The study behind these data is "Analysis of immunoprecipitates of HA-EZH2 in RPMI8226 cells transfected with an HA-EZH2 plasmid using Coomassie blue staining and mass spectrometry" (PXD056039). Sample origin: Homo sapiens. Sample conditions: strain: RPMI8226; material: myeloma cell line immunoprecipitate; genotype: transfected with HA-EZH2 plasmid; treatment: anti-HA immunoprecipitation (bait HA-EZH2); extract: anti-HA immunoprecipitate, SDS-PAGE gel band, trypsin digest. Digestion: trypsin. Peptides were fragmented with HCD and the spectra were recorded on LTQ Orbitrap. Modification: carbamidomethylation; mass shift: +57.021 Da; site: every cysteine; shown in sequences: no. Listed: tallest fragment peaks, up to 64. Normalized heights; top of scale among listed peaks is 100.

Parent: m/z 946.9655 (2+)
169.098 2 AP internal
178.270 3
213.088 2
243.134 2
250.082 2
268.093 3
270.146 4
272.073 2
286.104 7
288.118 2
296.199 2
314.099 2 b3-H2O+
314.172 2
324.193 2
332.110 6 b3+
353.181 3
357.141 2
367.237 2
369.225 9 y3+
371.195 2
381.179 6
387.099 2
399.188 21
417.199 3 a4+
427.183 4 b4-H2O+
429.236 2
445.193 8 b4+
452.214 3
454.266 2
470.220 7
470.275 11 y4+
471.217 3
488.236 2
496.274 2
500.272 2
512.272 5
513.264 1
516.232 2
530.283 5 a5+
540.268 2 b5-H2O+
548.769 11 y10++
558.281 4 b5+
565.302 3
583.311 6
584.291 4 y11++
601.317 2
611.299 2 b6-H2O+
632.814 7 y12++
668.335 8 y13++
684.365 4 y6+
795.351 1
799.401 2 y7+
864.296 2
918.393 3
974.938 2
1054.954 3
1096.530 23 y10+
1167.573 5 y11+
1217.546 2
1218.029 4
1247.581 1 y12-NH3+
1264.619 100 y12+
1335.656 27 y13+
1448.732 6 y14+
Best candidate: [Formyl]-ESSIIAPAPAEDVDTPPR (very weak); else ESS[Formyl]IIAPAPAEDVDTPPR (very weak); else ES[Formyl]SIIAPAPAEDVDTPPR (very weak)
These differ only in where the modification sits.
Protein match: Histone-lysine N-methyltransferase EZH2 (EZH2, Q15910); Taxon: Homo sapiens